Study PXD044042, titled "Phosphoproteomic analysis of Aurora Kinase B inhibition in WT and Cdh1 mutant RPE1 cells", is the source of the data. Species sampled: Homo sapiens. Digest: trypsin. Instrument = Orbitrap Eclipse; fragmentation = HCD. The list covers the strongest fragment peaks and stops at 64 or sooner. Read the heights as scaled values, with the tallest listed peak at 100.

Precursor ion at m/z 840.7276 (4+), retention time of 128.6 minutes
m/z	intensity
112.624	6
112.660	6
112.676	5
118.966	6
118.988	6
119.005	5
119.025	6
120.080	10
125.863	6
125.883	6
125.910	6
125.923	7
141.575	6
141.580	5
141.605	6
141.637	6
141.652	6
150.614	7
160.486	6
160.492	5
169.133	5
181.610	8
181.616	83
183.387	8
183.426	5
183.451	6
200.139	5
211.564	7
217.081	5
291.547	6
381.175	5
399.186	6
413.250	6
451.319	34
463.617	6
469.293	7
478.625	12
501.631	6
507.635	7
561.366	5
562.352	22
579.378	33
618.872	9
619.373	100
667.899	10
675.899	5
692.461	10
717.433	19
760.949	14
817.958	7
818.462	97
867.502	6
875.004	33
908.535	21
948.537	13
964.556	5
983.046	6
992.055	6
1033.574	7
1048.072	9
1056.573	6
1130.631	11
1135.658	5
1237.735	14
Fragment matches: 451.32 is y1, 579.38 is y2, 692.46 is y3, 908.54 is y5, 1135.66 is y7, 562.35 is b5(2+), 1237.74 is b6, 619.37 is b6(2+), 667.90 is b7(2+), 717.43 is b8(2+), 760.95 is b9(2+), 818.46 is b10(2+), 875.00 is b11(2+), 948.54 is b12(2+), 992.06 is b13(2+), 1056.57 is b14(2+), 561.37 is y2-H2O, 983.05 is b13-H2O(2+), 217.08 is internal-ES, 399.19 is internal-PVSD, 120.08 is F immonium
Interpretation: (tmtpro)-K(tmtpro)GESLNPVSDLFSELNISEIQK(tmtpro) (prob. 0.99)
Modifications: a TMTpro tag on the N-terminus, a TMTpro tag on K1 and a TMTpro tag on K22 | Intensity explained: 57% | Cleavages seen: 15 of 21 | From protein: Protein bicaudal D homolog 1 (BICD1, Q96G01) | Residues: 307-328